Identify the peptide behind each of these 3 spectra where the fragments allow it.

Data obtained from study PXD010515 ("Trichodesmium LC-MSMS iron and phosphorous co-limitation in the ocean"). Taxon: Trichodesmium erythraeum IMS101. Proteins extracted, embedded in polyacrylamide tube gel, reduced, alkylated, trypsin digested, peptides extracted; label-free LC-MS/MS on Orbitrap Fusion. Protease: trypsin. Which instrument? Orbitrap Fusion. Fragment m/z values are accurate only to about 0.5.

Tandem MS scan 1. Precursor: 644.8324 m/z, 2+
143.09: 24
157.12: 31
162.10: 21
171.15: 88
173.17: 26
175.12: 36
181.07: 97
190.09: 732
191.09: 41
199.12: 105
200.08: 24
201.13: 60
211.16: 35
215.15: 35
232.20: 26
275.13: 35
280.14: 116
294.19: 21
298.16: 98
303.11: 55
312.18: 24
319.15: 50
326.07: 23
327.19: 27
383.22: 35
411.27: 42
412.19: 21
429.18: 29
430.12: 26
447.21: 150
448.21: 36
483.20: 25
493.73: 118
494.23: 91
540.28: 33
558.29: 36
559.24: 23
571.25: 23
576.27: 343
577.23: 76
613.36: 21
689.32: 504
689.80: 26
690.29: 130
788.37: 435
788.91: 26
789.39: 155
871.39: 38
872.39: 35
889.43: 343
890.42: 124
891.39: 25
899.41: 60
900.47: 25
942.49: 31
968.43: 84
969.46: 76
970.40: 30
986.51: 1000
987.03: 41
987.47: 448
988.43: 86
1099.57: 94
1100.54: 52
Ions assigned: y1-H2O 157.12, a1 162.10, y1 175.12, b1 190.09, y2-NH3 215.15, y2 232.20, a2 275.13, b2 303.11, y3 319.15, y4-H2O 429.18, y4 447.21, y4 13C 448.21, b4-H2O 483.20, y9^2 493.73, y5-H2O 558.29, y5 576.27, y5 13C 577.23, y6 689.32, y7 788.37, y8-H2O 871.39, y8 889.43, y8 13C 890.42, a8 942.49, y9-H2O 968.43, y9 986.51, y10 1099.57, y10 13C 1100.54
Suggested sequence: (ac)-M(ox)IPTVIEQSGR
Posterior probability: 99%
Not ruled out: none close
Theoretical neutral mass: 1287.6493 Da
Matched intensity: 66%
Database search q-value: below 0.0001
Source protein: ATP-dependent Clp protease proteolytic subunit (clpP, Q115M5)

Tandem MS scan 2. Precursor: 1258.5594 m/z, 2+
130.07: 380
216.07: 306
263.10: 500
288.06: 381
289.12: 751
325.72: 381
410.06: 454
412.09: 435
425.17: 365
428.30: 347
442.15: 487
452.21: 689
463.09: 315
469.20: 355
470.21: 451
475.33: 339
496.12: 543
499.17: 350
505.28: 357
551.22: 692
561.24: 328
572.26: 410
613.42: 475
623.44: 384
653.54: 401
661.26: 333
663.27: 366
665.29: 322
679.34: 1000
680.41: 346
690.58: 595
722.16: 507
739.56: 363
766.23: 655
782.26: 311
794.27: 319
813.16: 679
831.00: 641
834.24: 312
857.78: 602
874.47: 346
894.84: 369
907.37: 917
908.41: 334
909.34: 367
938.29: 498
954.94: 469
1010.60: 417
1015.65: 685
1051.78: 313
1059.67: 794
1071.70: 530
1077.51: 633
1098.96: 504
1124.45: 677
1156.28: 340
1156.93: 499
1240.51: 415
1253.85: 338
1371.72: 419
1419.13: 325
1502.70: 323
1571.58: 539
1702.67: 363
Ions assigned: b2 263.10, y2 289.12, b3 410.06, y3 452.21, y4 551.22, y5-H2O 661.26, y5 679.34, y5 13C 680.41, b7-H2O 782.26, y6 794.27, y7 907.37, y7 13C 908.41, y15^2 909.34, y9 1077.51, y10 1240.51
Suggested sequence: DFFMSATEAM(ox)EYGIIDQVYNR
Posterior probability: 80%
Not ruled out: DFFM(ox)SATEAMEYGIIDQVYNR 15%
Too few site-determining ions to place the modification firmly.
Source protein: ATP-dependent Clp protease proteolytic subunit (clpP, Q115M5)

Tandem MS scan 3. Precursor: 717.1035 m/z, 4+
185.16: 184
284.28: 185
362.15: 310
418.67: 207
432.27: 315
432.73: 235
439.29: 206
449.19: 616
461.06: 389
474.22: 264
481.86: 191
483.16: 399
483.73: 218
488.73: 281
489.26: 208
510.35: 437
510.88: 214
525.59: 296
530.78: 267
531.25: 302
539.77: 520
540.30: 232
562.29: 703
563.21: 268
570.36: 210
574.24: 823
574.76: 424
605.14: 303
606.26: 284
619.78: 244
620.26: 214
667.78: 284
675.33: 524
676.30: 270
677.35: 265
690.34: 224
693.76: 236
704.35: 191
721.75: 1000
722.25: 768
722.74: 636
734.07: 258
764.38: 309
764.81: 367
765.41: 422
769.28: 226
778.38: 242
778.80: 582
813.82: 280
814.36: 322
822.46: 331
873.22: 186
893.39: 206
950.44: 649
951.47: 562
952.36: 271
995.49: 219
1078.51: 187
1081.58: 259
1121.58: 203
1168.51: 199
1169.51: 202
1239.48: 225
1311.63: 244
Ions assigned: y4 362.15, b7^2 432.73, y5 449.19, b8^2 483.16, b9^2 539.77, y6 562.29, y6 13C 563.21, b5 605.14, b10^2 619.78, y7 675.33, y7 13C 676.30, b11^2 693.76, b6 704.35, b12^2 721.75, b13^2 778.80, b14^2 813.82, y8 822.46, y9 or b16^2 893.39, y10 950.44, b9 1078.51, y11 or y21^2 1081.58, y12 1168.51, y13 1239.48
Suggested sequence: HVRPDVC(cam)TIC(cam)M(ox)GIAASMGAFLLSGGTK
Posterior probability: 99%
Not ruled out: none close
Theoretical neutral mass: 2864.3805 Da
Matched intensity: 41%
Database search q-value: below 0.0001
Source protein: ATP-dependent Clp protease proteolytic subunit (clpP, Q115M5)